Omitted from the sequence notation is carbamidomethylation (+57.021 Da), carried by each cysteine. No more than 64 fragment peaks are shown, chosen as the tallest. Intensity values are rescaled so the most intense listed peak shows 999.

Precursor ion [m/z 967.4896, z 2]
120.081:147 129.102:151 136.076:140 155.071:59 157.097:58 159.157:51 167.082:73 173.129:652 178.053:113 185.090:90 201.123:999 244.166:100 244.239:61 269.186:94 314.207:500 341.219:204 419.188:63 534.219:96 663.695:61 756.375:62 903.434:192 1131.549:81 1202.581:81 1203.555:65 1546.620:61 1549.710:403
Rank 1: TVIAPSYADIFFNNSFK [90%]
PTMs: none
Elemental formula: C92H132N20O26
Calculated monoisotopic mass: 1932.9622 Da
Precursor mass error: +1.3 ppm
Intensity explained: 70%
Bond coverage: 5 of 16
Neutral mass: 1932.965 Da
Fragment matches: [(120.081, "immonium F"), (129.102, "y1-H2O"), (136.076, "immonium Y"), (157.097, "PS-CO internal"), (167.082, "PS-H2O internal"), (173.129, "a2"), (185.090, "PS internal"), (201.123, "b2"), (314.207, "b3"), (534.219, "PSYAD internal"), (903.434, "y7"), (1131.549, "y9"), (1202.581, "y10")]

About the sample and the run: The protease used was trypsin. Instrument = Orbitrap Fusion. Processing: isotope clusters collapsed and converted to charge 1; other peaks left as measured.